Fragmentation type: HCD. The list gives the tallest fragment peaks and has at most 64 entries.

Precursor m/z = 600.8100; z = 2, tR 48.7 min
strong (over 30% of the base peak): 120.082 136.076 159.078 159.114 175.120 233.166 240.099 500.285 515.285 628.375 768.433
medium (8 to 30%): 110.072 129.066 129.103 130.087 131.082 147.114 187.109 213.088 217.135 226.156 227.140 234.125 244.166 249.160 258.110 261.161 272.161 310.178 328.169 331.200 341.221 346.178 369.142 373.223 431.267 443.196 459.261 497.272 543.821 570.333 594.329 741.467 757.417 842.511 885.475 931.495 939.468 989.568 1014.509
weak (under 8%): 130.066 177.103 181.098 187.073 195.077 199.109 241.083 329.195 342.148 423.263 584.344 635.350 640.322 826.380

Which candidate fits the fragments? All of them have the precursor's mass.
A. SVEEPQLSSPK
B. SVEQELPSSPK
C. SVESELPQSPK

Candidate B: SVEQELPSSPK. Matched b and y ions stand at 6 for A, 9 for B and 7 for C.

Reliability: 99%
Fragment ions: y5+ = 515.285, a2+ = 159.114, y6+ = 628.375, y1-H2O+ = 129.103, b2+ = 187.109, y2+ = 244.166, y7+ = 757.417, y2-NH3+ = 227.140, y3+ = 331.200, y9+ = 1014.509, y1+ = 147.114, y8+ = 885.475, y1-NH3+ = 130.087, y5-H2O+ = 497.272, y2-H2O+ = 226.156